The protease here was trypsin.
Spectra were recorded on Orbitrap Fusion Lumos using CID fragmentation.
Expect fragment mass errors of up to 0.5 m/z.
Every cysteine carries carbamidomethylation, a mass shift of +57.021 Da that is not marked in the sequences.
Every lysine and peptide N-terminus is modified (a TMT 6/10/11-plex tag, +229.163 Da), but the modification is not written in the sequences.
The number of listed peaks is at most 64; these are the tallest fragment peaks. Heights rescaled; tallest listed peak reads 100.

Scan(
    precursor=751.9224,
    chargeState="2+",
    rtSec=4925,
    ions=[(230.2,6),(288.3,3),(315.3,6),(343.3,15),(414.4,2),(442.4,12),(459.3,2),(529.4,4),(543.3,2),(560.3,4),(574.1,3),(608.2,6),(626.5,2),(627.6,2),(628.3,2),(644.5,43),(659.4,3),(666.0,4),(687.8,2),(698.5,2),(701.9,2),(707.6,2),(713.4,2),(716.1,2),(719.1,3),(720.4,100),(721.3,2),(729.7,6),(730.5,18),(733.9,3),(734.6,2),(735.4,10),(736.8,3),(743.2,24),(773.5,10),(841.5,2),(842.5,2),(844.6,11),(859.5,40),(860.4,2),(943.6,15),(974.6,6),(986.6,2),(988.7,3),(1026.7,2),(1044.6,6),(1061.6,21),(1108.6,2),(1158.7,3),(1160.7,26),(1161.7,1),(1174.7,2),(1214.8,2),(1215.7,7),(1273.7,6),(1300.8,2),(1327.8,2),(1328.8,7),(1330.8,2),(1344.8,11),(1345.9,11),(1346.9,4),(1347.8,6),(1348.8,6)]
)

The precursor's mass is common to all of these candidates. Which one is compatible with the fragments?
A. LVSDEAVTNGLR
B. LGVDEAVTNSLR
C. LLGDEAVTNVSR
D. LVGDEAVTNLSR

Answer: A (LVSDEAVTNGLR). b and y ions matched in the spectrum: 20 for A, 6 for B, 4 for C and 6 for D.

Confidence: 0.99
Peak labels:
- y2, 288.3
- y4, 459.3
- y5, 560.3
- y6, 659.4
- y7, 730.5
- y8, 859.5
- y9, 974.6
- y10, 1061.6
- y11, 1160.7
- b1, 343.3
- b2, 442.4
- b3, 529.4
- b4, 644.5
- b5, 773.5
- b6, 844.6
- b7, 943.6
- b9, 1158.7
- b10, 1215.7
- b11, 1328.8
- y5-NH3, 543.3
- y8-NH3, 842.5
- b8-H2O, 1026.7
- a1, 315.3
- a2, 414.4
- precursor-H2O 2+, 743.2
- y8 isotope, 860.4
- y11 isotope, 1161.7